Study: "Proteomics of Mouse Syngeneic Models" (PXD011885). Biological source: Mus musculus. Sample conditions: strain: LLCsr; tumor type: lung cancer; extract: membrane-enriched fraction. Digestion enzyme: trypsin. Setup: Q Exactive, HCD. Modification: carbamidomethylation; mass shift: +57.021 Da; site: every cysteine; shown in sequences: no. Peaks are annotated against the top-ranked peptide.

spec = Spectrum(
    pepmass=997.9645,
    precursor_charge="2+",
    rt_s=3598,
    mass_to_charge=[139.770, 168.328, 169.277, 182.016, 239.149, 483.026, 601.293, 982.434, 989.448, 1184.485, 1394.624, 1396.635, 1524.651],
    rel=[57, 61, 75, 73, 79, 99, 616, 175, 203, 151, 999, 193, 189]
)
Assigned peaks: {"b5": 601.293, "y8": 982.434, "precursor-NH3^2+": 989.448, "y10": 1184.485, "y12": 1394.624}
Putative peptide: NTQKEPISDNQGMEEFK - 0.60 / something else - 0.40